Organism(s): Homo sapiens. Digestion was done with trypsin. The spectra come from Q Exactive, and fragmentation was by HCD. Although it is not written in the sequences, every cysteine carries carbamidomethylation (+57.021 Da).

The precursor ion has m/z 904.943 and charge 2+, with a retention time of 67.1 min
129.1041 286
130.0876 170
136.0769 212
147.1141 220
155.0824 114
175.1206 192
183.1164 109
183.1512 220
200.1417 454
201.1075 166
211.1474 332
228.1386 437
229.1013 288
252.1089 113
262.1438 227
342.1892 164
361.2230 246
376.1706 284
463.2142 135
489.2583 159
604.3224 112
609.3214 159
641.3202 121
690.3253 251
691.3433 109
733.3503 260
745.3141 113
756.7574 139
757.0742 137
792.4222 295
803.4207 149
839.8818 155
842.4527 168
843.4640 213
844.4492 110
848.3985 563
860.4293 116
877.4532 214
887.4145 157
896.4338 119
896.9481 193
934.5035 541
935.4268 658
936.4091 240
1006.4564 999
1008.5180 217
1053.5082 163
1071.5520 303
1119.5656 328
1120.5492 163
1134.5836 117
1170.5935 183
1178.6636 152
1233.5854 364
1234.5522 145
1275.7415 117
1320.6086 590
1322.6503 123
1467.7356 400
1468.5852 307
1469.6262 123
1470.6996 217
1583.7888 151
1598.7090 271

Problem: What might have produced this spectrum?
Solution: IPMFSNLASDEQDSVR (prob. 99%)

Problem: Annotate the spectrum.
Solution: 175.1206 y1 +R, 361.2230 y3 +SV, 604.3224 y5 +QD, 733.3503 y6 +E, 935.4268 y8 +SD, 1006.4564 y9 +A, 1233.5854 y11 +NL, 1320.6086 y12 +S, 1598.7090 y14 +MF, 848.3985 y15 2+ +P, 211.1474 b2 +IP, 342.1892 b3 +M, 489.2583 b4 +F, 690.3253 b6 +SN, 803.4207 b7 +L, 839.8818 y15-NH3 2+, 183.1512 a2, 896.4338 p-NH3 2+, 376.1706 internal-PMF

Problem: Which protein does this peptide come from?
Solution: Serine/threonine-protein phosphatase 2A 65 kDa regulatory subunit A alpha isoform (PPP2R1A, P30153), residues 206 to 221.

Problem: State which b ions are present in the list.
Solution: b2, b3, b4, b6 and b7.

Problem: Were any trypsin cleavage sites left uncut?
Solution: It has none.